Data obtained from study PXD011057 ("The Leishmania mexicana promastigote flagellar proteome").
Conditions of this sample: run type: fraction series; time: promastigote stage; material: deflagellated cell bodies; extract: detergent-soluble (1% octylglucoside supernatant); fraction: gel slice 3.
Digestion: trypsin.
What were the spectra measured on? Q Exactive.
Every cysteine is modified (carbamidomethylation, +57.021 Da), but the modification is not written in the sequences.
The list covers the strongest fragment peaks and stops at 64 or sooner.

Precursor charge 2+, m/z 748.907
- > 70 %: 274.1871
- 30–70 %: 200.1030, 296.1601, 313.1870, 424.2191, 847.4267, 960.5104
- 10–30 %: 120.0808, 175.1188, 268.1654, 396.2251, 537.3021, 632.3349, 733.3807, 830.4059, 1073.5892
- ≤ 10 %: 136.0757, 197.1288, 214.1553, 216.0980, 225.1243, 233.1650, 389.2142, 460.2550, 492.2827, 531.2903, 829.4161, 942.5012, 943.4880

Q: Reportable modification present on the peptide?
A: Yes, report cyclisation to pyroglutamate on the N-terminus.

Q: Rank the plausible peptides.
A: (pyro)-QLAQLLNTTAADVR
Confidence: very strong, 99%
Also possible: none

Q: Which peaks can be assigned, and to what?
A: 175.12 is y1, 274.19 is y2, 389.21 is y3, 460.26 is y4, 531.29 is y5, 632.33 is y6, 733.38 is y7, 847.43 is y8, 960.51 is y9, 1073.59 is y10, 225.12 is b2, 296.16 is b3, 424.22 is b4, 537.30 is b5, 829.42 is y8-H2O, 830.41 is y8-NH3, 942.50 is y9-H2O, 943.49 is y9-NH3, 197.13 is a2, 268.17 is a3, 396.23 is a4, 200.10 is int AQ, 216.10 is int NT, 313.19 is int LAQ

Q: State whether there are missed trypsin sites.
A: Missed cleavages: none.

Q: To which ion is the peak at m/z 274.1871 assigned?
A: What appears at m/z 274.1871 is y2, namely the last 2 residues (VR), charge 1+.

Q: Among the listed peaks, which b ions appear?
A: b2, b3, b4 and b5.

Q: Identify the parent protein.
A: Carbamoyl phosphate synthase arginine-specific large chain (LMXM_16_0590, E9AQL8), residues 863 to 876.